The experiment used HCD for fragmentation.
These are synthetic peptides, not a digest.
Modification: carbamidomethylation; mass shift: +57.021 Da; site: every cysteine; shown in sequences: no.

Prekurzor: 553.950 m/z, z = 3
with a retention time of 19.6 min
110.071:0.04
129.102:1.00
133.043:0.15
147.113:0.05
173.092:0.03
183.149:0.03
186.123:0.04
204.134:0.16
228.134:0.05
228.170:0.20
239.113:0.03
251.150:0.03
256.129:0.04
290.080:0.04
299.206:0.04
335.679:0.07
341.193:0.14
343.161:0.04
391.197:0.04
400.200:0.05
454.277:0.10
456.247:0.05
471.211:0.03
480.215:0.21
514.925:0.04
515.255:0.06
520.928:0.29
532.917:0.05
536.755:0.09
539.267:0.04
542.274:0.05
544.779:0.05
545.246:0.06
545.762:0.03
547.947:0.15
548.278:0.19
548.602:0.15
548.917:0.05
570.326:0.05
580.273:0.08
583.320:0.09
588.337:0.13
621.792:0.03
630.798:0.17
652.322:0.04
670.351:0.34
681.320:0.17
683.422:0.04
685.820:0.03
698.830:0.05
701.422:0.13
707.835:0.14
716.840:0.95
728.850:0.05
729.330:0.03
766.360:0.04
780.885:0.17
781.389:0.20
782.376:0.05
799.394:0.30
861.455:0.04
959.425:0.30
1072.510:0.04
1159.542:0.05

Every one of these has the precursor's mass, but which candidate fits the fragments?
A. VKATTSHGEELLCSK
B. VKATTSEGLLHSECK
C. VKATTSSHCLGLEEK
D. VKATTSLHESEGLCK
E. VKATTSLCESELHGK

Option E.

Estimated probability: 0.99
Fragment ions: 147.113 [y1+ +K]; 204.134 [y2+ +G]; 341.193 [y3+ +H]; 454.277 [y4+ +L]; 583.320 [y5+ +E]; 670.351 [y6+ +S]; 335.679 [y6++]; 799.394 [y7+ +E]; 400.200 [y7++]; 959.425 [y8+ +C]; 480.215 [y8++]; 1072.510 [y9+ +L]; 536.755 [y9++]; 1159.542 [y10+ +S]; 580.273 [y10++]; 630.798 [y11++ +T]; 681.320 [y12++ +T]; 716.840 [y13++ +A]; 780.885 [y14++ +K]; 520.928 [y14+++]; 228.170 [b2+ +VK]; 299.206 [b3+ +A]; 588.337 [b6+ +TTS]; 701.422 [b7+ +L]; 861.455 [b8+ +C]; 539.267 [b10++ +ES]; 129.102 [y1-H2O+]; 186.123 [y2-H2O+]; 781.389 [y7-H2O+]; 391.197 [y7-H2O++]; 471.211 [y8-H2O++]; 621.792 [y11-H2O++]; 707.835 [y13-H2O++]; 570.326 [b6-H2O+]; 547.947 [parent-H2O+++]; 548.278 [parent-NH3+++]; 173.092 [int. AT]; 251.150 [int. LH]; 290.080 [int. CE]; 110.071 [H immonium]; 133.043 [C(cam) immonium]